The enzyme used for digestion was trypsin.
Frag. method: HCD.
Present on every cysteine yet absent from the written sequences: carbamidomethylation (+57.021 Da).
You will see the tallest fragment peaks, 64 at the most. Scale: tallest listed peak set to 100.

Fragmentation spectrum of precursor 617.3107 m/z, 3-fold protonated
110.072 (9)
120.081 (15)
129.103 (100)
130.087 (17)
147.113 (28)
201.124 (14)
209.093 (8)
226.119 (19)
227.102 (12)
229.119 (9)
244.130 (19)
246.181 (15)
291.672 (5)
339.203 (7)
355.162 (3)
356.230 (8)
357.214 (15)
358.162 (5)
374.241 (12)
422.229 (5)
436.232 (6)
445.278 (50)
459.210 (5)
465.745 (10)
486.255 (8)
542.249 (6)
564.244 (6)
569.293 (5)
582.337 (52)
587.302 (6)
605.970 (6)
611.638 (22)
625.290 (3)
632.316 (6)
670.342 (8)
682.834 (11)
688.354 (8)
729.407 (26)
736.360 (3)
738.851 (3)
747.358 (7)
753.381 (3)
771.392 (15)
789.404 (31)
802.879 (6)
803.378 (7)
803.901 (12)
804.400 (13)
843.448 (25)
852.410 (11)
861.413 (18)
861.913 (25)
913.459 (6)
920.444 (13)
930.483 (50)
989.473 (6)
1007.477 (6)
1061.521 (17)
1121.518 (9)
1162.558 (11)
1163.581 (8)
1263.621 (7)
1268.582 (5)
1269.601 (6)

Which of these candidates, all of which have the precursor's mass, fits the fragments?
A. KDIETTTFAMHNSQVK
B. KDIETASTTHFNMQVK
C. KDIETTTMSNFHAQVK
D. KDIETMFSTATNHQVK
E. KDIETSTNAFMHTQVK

Answer: C (KDIETTTMSNFHAQVK). Match counts for b and y ions: 20 for A, 16 for B, 32 for C, 16 for D and 16 for E.

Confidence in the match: confident, 99%
Annotation:
129.103 y1-H2O
582.337 y5
930.483 y8
445.278 y4
789.404 b7
147.113 y1
729.407 y6
861.913 y15 2+ isotope
843.448 y7
611.638 prec-NH3 3+
226.119 b2-H2O
244.130 b2
861.413 y15 2+
130.087 y1-NH3
1061.521 y9
246.181 y2
771.392 b7-H2O
357.214 b3
120.081 F immonium
201.124 int DI-CO
804.400 y14 2+ isotope
920.444 b8
227.102 b2-NH3
803.901 y14 2+
374.241 y3
682.834 y12 2+
852.410 b15 2+
1162.558 y10
465.745 y8 2+
1121.518 b10
229.119 int DI
110.072 H immonium
356.230 y3-H2O
688.354 b6
670.342 b6-H2O
486.255 b4
803.378 b14 2+ isotope
339.203 b3-H2O
747.358 y13 2+
1263.621 y11
436.232 int HAQV
587.302 b5
632.316 y11 2+
1007.477 b9
802.879 b14 2+
913.459 y8-NH3
989.473 b9-H2O
422.229 y7 2+
358.162 int DIE
459.210 int DIET
569.293 b5-H2O
291.672 y5 2+
1268.582 b11
738.851 b13 2+